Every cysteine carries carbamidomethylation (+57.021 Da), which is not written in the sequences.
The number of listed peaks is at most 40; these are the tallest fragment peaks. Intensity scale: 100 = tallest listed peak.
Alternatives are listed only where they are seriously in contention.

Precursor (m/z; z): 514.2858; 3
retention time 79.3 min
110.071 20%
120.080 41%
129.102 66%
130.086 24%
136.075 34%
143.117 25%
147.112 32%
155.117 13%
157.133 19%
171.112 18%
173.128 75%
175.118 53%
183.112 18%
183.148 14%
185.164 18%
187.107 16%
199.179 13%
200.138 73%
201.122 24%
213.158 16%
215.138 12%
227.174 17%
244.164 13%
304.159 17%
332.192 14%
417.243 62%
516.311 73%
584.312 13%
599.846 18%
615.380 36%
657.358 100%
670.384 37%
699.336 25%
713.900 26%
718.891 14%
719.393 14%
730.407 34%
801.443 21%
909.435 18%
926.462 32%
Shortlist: {"NLDRAGIADVVIER": "very high"}
Intensity explained: 53%
Backbone bonds with an ion: 10 of 13
Neutral mass: 1539.836 Da
Stretches of unproven order: R4-I7
Peak identities:
mz,ion
143.117,int(GI-CO)
171.112,int(GI)
175.118,y1
185.164,int(VI-CO)
200.138,a2
213.158,int(VI)
304.159,y2
417.243,y3
516.311,y4
599.846,y11++
615.380,y5
657.358,y12++
713.900,y13++
730.407,y6
801.443,y7
909.435,b9-NH3
926.462,b9

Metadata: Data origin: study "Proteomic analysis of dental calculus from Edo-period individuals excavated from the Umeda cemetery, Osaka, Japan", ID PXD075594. Experimental condition: organism: Homo sapiens; material: dental calculus (archaeological). Protein digestion was performed with trypsin. Fragmentation by HCD; spectra measured on Q Exactive Plus.